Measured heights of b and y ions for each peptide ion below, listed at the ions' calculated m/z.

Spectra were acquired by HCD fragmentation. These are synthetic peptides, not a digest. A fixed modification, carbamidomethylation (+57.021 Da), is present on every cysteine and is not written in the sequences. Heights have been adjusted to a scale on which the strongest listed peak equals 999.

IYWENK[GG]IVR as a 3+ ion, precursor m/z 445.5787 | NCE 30
175.119;490 = y(1)
274.187;529 = y(2)
277.155;190 = b(2)
315.208;70 = y(4)^2
387.271;619 = y(3)
529.791;430 = y(7)^2
611.322;160 = y(8)^2
629.409;250 = y(4)
743.452;629 = y(5)
872.495;999 = y(6)
1058.574;100 = y(7)

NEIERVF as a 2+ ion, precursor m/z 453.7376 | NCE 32
166.086;180 = y(1)
244.093;230 = b(2)
265.155;40 = y(2)
332.195;20 = y(5)^2
357.177;40 = b(3)
421.256;240 = y(3)
550.298;999 = y(4)
642.321;50 = b(5)
663.382;979 = y(5)
741.389;10 = b(6)
792.425;140 = y(6)

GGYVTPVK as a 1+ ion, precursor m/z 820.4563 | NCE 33
147.113;190 = y(1)
246.181;80 = y(2)
278.114;160 = b(3)
343.234;999 = y(3)
377.182;60 = b(4)
444.282;140 = y(4)
478.230;110 = b(5)
543.350;10 = y(5)
575.282;40 = b(6)
674.351;20 = b(7)

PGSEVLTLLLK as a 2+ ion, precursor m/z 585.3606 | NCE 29
147.113;200 = y(1)
155.081;380 = b(2)
242.114;110 = b(3)
260.197;200 = y(2)
371.156;350 = b(4)
373.281;140 = y(3)
470.225;130 = b(5)
700.497;599 = y(6)
799.565;420 = y(7)
910.524;140 = b(9)
928.608;140 = y(8)
1015.640;529 = y(9)
1072.661;999 = y(10)

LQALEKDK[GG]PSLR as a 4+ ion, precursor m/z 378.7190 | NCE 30
175.119;190 = y(1)
236.648;230 = y(4)^2
242.150;220 = b(2)
288.203;170 = y(2)
313.187;140 = b(3)
357.716;30 = y(5)^2
375.235;360 = y(3)
399.721;10 = b(7)^2
400.563;10 = y(9)^3
472.288;999 = y(4)
479.277;150 = y(7)^2
543.799;140 = y(8)^2
600.341;80 = y(9)^2
635.859;30 = y(10)^2
714.426;50 = y(5)
829.453;60 = y(6)
957.548;10 = y(7)

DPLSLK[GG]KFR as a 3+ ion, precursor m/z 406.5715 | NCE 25
175.119;40 = y(1)
213.087;160 = b(2)
225.645;10 = y(3)^2
322.187;80 = y(2)
326.171;50 = b(3)
346.714;100 = y(4)^2
403.256;180 = y(5)^2
413.203;20 = b(4)
446.772;959 = y(6)^2
450.282;110 = y(3)
503.314;999 = y(7)^2
551.840;230 = y(8)^2
692.420;70 = y(4)
805.504;10 = y(5)
892.536;30 = y(6)

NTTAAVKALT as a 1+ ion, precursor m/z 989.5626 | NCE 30
216.098;180 = b(2)
233.150;20 = y(2)
317.146;30 = b(3)
388.183;270 = b(4)
432.282;509 = y(4)
459.220;819 = b(5)
531.350;140 = y(5)
558.288;390 = b(6)
602.387;60 = y(6)
673.424;30 = y(7)
686.383;100 = b(7)
757.420;999 = b(8)
774.472;20 = y(8)
870.504;539 = b(9)

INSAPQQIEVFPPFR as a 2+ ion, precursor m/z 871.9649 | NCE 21
175.119;40 = y(1)
228.134;100 = b(2)
315.166;100 = b(3)
386.203;200 = b(4)
419.240;40 = y(3)
516.293;979 = y(4)
611.315;30 = b(6)
663.361;300 = y(5)
679.367;999 = y(11)^2
714.885;130 = y(12)^2
739.373;50 = b(7)
758.401;130 = y(13)^2
762.430;80 = y(6)
815.423;50 = y(14)^2
852.457;80 = b(8)
891.472;220 = y(7)
981.500;20 = b(9)
1004.556;100 = y(8)
1080.568;100 = b(10)
1132.615;60 = y(9)
1227.637;250 = b(11)
1260.674;20 = y(10)
1357.726;579 = y(11)
1428.763;30 = y(12)
1515.795;50 = y(13)

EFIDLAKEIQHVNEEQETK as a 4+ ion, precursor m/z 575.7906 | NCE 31
147.113;80 = y(1)
248.160;210 = y(2)
377.203;20 = y(3)
488.733;10 = y(8)^2
505.262;80 = y(4)
537.937;60 = y(13)^3
556.286;30 = b(14)^3
557.262;120 = y(9)^2
561.616;180 = y(14)^3
594.319;20 = b(10)^2
599.311;250 = y(15)^3
621.291;20 = y(10)^2
634.304;60 = y(5)
637.653;999 = y(16)^3
675.348;400 = y(17)^3
677.833;60 = y(11)^2
724.371;30 = y(18)^3
742.355;240 = y(12)^2
763.347;60 = y(6)
806.402;180 = y(13)^2
833.925;20 = b(14)^2
841.921;210 = y(14)^2
877.390;300 = y(7)
898.463;70 = y(15)^2
955.976;50 = y(16)^2
976.458;130 = y(8)
1113.517;50 = y(9)

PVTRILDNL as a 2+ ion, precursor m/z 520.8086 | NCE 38
132.102;200 = y(1)
197.128;250 = b(2)
227.642;120 = b(4)^2
246.145;80 = y(2)
284.184;90 = b(5)^2
298.176;30 = b(3)
340.726;50 = b(6)^2
361.172;20 = y(3)
398.240;190 = b(7)^2
454.277;320 = b(4)
567.361;180 = b(5)
680.445;160 = b(6)
743.441;50 = y(6)
795.472;999 = b(7)
844.489;719 = y(7)
909.515;380 = b(8)
943.557;410 = y(8)